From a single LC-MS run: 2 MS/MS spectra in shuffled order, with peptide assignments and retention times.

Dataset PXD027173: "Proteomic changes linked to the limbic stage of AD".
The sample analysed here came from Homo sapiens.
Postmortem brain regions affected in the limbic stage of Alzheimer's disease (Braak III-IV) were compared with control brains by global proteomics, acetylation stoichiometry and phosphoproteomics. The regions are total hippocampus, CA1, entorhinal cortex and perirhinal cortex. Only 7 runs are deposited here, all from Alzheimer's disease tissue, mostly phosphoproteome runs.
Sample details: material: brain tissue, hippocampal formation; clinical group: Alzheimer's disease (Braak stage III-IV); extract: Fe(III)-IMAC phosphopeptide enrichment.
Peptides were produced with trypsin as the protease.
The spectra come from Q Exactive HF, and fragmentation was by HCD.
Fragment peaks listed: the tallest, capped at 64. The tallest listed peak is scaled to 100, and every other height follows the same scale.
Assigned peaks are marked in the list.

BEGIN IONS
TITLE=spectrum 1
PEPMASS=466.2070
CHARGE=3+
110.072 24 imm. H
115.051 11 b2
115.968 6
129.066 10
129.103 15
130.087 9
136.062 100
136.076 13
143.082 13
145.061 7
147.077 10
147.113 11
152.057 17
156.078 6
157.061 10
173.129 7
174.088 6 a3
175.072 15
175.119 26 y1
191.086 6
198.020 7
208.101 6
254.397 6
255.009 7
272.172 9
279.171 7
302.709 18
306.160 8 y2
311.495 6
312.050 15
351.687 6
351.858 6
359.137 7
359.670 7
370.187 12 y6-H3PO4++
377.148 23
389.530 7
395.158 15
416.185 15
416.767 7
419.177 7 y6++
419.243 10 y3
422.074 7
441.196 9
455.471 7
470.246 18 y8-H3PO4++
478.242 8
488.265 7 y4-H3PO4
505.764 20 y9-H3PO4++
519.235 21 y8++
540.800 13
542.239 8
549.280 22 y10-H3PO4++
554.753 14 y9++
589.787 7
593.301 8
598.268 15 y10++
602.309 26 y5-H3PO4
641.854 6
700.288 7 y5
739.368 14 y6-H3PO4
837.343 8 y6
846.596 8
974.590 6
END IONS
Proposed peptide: GGSSASLHNS[+79.9663]LMR (almost certain)
Eluted at 46.2 min

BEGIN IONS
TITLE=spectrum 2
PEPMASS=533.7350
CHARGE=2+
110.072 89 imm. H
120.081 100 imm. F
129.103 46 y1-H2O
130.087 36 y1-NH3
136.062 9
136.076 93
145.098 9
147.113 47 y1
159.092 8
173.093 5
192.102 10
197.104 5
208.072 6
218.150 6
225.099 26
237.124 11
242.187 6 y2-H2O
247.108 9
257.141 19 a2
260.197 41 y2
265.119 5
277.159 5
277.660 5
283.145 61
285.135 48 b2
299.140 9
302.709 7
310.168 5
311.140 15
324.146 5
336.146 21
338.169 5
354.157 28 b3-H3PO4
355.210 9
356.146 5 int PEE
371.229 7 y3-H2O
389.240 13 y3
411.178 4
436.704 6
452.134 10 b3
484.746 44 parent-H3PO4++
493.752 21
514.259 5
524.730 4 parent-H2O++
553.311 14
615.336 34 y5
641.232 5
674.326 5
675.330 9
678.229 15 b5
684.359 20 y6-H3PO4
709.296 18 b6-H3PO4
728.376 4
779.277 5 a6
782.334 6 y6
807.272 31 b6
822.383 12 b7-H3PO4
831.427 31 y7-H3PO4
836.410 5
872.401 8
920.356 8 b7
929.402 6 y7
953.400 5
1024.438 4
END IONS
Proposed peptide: HFS[+79.9663]PEELK (almost certain)
Eluted at 51.7 min